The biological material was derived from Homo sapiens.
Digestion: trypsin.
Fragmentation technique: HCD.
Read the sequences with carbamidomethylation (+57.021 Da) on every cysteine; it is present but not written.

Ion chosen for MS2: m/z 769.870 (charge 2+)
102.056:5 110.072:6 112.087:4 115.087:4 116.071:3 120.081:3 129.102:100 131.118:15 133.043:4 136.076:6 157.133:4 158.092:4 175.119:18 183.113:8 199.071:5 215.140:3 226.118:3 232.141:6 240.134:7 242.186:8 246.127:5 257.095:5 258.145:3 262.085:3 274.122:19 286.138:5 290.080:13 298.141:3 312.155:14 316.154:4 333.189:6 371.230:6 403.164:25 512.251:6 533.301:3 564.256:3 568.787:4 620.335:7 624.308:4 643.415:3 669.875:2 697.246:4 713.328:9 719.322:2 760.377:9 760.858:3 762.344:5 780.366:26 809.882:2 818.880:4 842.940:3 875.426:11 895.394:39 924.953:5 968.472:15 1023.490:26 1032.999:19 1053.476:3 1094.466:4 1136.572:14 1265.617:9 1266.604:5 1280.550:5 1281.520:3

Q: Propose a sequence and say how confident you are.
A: LCELKDCSSLTGR (near certain)

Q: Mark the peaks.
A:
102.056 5 imm. E
110.072 6 ?
112.087 4 imm. R-NH3
115.087 4 ?
116.071 3 ?
120.081 3 ?
129.102 100 ?
131.118 15 ?
133.043 4 imm. C(cam)
136.076 6 ?
157.133 4 ?
158.092 4 y1-NH3
175.119 18 y1
183.113 8 ?
199.071 5 ?
215.140 3 LT internal
226.118 3 ?
232.141 6 y2
240.134 7 ?
242.186 8 LK internal
246.127 5 a2
257.095 5 ?
258.145 3 ?
262.085 3 CE-CO internal
274.122 19 b2
286.138 5 ?
290.080 13 CE internal
298.141 3 ?
312.155 14 ?
316.154 4 ?
333.189 6 y3
371.230 6 ELK internal
403.164 25 b3
512.251 6 y9 2+
533.301 3 y5
564.256 3 ?
568.787 4 y10 2+
620.335 7 y6
624.308 4 y11-H2O 2+
643.415 3 ?
669.875 2 ?
697.246 4 ?
713.328 9 y12 2+
719.322 2 ?
760.377 9 ?
760.858 3 precursor-H2O 2+
762.344 5 ?
780.366 26 y7
809.882 2 ?
818.880 4 ?
842.940 3 ?
875.426 11 ?
895.394 39 y8
924.953 5 ?
968.472 15 ?
1023.490 26 y9
1032.999 19 ?
1053.476 3 ?
1094.466 4 ?
1136.572 14 y10
1265.617 9 y11
1266.604 5 ?
1280.550 5 ?
1281.520 3 ?

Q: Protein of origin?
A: Death domain-associated protein 6 (DAXX, Q9UER7), residues 239 to 251.